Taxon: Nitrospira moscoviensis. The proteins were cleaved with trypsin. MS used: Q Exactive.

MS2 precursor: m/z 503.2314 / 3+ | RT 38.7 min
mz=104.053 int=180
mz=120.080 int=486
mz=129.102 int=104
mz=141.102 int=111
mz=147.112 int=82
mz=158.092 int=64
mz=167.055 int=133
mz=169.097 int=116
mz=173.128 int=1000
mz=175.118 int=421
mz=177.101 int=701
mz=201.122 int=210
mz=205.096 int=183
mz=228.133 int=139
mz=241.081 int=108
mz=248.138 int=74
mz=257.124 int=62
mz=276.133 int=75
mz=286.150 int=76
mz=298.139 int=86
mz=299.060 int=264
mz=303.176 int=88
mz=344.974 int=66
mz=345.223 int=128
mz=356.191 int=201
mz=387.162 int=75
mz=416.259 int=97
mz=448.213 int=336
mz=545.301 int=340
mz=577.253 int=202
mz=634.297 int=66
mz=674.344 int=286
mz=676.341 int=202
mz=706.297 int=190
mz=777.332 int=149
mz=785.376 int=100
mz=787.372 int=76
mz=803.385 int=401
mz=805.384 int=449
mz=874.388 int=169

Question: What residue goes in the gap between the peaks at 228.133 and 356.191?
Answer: Gap 128.058: glutamine (Q), residue mass 128.059.

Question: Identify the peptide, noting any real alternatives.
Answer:
* VQQFMPAEEGSER (prob. 0.99)

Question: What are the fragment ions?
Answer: Imm-M at 104.05, Imm-F at 120.08, y1-NH3 at 158.09, y1 at 175.12, b2 at 228.13, y2-H2O at 286.15, int. PAE at 298.14, b3 at 356.19, y4 at 448.21, y5 at 577.25, b5 at 634.30, y6 at 706.30, y7 at 777.33, y8 at 874.39
Apparently also in the isolation window: SIEMAEGLR (2+, m/z 503.25): b2 at 201.12, y3 at 345.22, y5 at 545.30, y6 at 676.34, y7 at 805.38